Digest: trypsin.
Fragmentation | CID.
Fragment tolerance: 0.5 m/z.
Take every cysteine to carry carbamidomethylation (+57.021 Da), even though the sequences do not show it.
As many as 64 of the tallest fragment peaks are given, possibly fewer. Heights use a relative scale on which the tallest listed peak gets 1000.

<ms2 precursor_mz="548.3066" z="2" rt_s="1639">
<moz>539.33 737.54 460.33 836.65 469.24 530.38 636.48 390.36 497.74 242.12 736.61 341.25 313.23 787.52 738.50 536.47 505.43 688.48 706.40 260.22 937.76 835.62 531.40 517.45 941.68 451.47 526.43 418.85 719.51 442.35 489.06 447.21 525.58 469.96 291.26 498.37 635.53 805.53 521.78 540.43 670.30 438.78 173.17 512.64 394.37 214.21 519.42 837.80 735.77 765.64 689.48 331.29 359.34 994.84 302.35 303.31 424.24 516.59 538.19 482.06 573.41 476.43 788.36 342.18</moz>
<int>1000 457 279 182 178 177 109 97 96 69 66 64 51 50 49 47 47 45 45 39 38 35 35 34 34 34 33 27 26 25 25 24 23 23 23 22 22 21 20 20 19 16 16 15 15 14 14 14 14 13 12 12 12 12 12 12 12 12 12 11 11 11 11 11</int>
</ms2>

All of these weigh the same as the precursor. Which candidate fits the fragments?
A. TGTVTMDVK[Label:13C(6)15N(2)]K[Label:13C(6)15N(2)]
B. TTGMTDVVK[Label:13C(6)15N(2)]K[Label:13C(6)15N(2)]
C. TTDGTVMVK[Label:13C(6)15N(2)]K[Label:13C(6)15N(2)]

A
For the b and y ions, the match counts are 17 for A, 13 for B and 10 for C.

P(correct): 0.99
Peak identities: y2 (291.26) | y3 (390.36) | y4 (505.43) | y5 (636.48) | y6 (737.54) | y7 (836.65) | y7++ (418.85) | y8 (937.76) | y8++ (469.24) | y9++ (497.74) | b3 (260.22) | b5 (460.33) | b7 (706.40) | b8 (805.53) | b9 (941.68) | y6-H2O (719.51) | b3-H2O (242.12) | b4-H2O (341.25) | b5-H2O (442.35) | b7-H2O (688.48) | b8-H2O (787.52) | precursor-H2O++ (539.33) | b7-H2O isotope (689.48) | y6 isotope (738.50) | b8-H2O isotope (788.36) | y7 isotope (837.80)